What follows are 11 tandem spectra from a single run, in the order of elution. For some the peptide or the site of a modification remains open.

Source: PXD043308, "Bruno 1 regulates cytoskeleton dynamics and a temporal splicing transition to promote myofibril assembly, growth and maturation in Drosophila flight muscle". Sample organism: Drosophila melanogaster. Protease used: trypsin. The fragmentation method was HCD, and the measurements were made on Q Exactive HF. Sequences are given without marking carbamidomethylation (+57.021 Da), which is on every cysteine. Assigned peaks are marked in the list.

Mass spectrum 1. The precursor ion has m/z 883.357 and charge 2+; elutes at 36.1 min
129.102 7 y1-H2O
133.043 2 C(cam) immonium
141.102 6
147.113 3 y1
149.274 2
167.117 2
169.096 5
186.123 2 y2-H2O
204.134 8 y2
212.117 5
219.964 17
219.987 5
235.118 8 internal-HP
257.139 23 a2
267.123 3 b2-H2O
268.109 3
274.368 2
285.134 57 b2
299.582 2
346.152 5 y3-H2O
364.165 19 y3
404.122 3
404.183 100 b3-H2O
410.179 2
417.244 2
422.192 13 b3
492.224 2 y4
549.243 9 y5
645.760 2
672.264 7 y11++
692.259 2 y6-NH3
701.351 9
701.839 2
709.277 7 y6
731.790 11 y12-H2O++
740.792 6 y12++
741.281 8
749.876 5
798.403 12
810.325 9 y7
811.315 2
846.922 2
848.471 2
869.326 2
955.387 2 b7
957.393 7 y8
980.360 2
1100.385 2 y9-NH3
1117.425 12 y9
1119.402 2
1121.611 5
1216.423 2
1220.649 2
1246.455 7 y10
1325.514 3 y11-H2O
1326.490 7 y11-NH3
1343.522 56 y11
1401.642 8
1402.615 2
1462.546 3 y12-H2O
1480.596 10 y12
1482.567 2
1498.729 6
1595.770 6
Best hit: HFHPECFTCGQCGK picked at isotope +1
Confidence: 99%
Modified residues: only the fixed ones
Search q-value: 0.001

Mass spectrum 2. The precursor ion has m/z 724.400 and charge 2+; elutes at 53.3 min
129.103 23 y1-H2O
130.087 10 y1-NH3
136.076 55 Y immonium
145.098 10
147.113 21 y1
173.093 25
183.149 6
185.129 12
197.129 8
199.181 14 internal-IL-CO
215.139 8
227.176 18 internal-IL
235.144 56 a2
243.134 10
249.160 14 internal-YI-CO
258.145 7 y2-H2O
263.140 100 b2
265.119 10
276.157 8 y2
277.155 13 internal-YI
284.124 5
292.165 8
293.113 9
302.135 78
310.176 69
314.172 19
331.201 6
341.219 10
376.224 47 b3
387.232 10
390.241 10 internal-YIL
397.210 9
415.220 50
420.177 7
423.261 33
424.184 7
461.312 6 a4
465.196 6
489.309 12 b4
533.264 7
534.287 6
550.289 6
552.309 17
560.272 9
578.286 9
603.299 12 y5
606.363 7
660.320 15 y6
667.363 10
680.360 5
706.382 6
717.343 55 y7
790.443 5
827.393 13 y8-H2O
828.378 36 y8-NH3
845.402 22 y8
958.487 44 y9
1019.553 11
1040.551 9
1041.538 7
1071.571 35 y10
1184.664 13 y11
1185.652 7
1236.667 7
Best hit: VYILLQGGPTEEK picked at isotope +1
Confidence: 99%
Modified residues: none
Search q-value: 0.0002

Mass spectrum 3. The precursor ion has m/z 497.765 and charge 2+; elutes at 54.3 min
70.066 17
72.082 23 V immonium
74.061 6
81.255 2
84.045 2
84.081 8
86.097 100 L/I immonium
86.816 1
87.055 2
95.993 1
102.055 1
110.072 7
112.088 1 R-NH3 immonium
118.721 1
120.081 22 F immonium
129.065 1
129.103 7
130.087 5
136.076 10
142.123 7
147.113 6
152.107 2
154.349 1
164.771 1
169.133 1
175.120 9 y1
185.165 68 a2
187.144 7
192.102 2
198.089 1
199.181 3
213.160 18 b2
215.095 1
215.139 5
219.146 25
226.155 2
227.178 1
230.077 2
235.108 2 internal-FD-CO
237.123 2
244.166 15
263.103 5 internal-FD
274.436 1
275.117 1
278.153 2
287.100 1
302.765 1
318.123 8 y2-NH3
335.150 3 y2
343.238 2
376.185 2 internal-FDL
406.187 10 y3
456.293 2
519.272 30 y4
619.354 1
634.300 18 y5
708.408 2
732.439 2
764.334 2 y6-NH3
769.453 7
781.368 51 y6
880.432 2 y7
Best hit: LVFDLACR picked at isotope +1
Confidence: 99%
Modified residues: only the fixed ones
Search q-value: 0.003

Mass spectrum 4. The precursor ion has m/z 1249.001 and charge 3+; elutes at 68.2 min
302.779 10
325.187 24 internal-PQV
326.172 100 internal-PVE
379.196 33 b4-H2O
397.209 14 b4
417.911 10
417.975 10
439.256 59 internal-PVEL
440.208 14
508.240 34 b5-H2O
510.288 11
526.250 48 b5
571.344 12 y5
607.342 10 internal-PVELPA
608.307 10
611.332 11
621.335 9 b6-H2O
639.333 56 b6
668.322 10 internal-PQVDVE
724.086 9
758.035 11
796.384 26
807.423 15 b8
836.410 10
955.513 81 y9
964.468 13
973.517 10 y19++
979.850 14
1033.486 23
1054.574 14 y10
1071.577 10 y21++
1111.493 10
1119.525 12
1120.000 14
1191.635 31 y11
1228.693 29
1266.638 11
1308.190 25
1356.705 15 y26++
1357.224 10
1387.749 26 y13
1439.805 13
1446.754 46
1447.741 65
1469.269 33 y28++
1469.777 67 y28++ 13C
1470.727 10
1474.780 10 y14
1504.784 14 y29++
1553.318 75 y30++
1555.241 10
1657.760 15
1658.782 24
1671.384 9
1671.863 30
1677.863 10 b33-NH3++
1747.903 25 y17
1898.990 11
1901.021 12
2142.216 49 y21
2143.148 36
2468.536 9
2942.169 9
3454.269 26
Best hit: EAPVELPAPQVDVEQPVVVATTSPVHVPTADVVEPK picked at isotope +1
Confidence: 90%
Modified residues: none
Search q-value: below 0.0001

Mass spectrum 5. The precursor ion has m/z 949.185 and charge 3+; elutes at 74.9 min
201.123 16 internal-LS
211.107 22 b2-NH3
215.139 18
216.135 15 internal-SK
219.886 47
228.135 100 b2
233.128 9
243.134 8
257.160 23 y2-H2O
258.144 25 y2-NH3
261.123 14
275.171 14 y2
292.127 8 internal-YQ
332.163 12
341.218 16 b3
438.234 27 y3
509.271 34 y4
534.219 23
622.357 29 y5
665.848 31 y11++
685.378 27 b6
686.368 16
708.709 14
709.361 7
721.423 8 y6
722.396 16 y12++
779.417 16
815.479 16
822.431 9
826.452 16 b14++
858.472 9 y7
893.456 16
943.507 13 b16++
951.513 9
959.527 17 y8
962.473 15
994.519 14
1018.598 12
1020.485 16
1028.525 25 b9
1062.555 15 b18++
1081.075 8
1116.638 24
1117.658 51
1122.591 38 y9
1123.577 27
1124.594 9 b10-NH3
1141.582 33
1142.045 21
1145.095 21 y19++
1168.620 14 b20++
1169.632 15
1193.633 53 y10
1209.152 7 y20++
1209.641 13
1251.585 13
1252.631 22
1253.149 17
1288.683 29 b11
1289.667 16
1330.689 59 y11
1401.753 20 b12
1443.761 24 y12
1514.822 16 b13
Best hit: LNLSKEDLDLFILHAYTHVLAYQK picked at isotope +1
Confidence: 99%
Modified residues: none
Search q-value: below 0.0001

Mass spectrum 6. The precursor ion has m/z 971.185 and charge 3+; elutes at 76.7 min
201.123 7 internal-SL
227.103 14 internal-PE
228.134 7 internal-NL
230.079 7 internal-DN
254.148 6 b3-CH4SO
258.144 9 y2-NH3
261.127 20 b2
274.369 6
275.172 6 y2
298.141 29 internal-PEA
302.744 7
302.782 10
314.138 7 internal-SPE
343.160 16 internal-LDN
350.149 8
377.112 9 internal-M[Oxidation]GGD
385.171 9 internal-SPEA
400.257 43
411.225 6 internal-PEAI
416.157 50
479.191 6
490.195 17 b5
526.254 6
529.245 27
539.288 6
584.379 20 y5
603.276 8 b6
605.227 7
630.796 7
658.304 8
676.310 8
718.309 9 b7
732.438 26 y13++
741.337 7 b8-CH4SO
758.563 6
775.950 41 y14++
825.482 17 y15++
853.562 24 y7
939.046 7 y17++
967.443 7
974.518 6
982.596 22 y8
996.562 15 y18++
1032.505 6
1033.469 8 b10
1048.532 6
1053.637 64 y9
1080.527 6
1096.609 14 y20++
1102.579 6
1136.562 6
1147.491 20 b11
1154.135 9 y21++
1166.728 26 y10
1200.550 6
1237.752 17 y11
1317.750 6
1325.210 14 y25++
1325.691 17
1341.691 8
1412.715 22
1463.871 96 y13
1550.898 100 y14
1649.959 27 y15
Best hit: LM[Oxidation]GGDLDSLDNLVSPEAIAELRPVIQK picked at isotope +2
Confidence: 99%
Modified residues: oxidation on M2
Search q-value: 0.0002

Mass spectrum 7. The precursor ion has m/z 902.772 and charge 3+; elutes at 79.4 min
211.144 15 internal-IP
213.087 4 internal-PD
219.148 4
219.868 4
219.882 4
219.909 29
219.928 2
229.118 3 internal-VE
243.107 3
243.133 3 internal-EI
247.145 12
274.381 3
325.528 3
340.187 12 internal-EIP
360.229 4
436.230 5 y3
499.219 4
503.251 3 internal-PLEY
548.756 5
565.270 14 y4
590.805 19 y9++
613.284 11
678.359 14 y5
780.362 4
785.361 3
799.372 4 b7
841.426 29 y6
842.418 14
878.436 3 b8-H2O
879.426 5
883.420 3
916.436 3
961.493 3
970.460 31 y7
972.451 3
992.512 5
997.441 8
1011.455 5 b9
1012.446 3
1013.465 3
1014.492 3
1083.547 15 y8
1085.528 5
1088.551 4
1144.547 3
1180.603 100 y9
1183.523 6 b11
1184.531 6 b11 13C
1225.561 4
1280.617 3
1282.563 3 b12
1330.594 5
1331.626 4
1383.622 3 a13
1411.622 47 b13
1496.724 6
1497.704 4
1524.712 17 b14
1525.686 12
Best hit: DAPDMIRPDGDVEIPLEYIENFR picked at isotope +2
Confidence: 99%
Modified residues: none
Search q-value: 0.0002

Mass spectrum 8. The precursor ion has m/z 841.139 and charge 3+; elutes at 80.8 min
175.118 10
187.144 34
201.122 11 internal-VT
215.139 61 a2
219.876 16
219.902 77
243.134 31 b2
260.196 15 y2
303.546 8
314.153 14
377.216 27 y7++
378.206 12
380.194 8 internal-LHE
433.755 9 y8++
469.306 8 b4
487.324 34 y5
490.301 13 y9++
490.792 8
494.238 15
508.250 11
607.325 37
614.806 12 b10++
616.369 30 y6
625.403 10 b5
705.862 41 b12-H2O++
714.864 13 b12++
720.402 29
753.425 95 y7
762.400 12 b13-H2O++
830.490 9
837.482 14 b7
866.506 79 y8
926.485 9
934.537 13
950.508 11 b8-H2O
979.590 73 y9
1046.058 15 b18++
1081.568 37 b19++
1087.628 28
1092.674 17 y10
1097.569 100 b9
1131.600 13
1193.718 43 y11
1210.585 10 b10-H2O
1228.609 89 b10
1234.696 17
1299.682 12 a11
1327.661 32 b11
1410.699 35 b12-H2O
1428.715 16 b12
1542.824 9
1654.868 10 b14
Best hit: ELIIRPDMEMVTIILHEGAVIK picked at isotope +1
Confidence: 99%
Modified residues: none
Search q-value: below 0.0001

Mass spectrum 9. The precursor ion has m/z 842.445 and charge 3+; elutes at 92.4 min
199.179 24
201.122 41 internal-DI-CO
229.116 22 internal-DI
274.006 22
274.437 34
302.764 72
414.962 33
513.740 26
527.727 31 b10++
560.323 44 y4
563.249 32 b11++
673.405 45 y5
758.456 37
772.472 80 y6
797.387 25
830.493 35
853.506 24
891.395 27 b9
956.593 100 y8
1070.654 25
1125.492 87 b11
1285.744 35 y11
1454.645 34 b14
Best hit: EAHPPTSGNYALTDIIAVLNWIK picked at isotope +2
Confidence: 90%
Modified residues: none
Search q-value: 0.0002

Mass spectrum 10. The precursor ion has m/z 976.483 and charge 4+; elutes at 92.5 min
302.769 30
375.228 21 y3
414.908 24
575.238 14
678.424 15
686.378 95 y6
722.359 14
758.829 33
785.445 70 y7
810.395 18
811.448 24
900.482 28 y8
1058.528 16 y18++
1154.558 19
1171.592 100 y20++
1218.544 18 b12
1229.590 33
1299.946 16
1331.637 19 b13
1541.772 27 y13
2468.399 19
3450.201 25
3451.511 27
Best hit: GYQGDPSSALLELLDPEQNANFLDHYLDVPVDLSR picked at isotope +2
Confidence: 80%

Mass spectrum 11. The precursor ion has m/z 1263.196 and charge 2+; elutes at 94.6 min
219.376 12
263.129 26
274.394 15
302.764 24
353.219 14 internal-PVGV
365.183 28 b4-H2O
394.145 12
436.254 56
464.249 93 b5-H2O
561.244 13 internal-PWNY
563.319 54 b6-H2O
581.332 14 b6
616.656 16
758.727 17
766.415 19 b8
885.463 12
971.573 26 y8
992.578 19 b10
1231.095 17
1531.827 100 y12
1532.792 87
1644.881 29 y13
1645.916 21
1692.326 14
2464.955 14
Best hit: EPVGVVGQIIPWNYPLLMLAWK picked at isotope +2
Confidence: 60%